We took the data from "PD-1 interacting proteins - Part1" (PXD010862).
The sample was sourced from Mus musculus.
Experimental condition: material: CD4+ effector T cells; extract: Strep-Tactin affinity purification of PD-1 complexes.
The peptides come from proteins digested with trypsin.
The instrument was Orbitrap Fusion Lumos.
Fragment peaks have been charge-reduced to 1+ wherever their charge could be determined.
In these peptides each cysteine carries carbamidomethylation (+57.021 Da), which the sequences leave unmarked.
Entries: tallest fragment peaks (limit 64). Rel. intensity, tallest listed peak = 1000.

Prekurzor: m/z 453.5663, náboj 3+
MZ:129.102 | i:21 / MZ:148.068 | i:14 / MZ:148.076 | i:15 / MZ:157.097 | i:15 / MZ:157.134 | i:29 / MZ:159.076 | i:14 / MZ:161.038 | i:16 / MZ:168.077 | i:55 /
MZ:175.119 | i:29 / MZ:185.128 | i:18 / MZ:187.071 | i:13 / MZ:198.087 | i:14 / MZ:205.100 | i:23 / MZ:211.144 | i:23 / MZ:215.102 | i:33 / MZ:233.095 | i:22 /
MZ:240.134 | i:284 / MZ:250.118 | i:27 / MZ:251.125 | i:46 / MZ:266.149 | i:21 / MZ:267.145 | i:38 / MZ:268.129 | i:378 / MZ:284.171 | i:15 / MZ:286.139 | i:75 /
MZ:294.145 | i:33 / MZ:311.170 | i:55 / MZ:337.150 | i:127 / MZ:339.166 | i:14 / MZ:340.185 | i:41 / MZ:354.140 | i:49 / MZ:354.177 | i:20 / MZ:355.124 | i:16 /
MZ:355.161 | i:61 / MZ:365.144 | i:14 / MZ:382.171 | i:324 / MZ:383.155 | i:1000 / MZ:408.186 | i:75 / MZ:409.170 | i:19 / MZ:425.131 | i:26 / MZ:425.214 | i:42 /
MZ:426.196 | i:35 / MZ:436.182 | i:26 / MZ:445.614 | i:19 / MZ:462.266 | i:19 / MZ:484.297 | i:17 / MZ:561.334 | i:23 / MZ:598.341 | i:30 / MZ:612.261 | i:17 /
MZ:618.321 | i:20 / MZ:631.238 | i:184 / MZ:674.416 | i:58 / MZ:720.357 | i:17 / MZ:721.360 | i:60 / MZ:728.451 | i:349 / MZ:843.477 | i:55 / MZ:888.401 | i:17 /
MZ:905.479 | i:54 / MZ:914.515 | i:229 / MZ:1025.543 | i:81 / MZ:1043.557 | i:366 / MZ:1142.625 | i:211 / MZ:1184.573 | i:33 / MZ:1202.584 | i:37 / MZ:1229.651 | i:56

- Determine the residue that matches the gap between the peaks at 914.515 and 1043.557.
  The difference is 129.042, which corresponds to glutamate (E), residue mass 129.043.

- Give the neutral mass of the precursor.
  1357.677 Da; that is (m/z − 1.00728) times 3.

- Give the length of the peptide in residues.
  Number of residues: 12.

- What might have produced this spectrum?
    M[Oxidation]S[Dehydrated]VEADINGLRR (85%)
  something unlisted (15%)

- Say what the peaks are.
  175.12: y1, 728.45: y6, 843.48: y7, 914.52: y8, 1043.56: y9, 1142.63: y10, 631.24: b6, 1184.57: b11, 484.30: y4-NH3, 598.34: y5-NH3, 1025.54: y9-H2O

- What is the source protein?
  Keratin, type I cytoskeletal 14 (Krt14, Q61781), residues 218 to 229 (not unique: other genes encoding it, 3).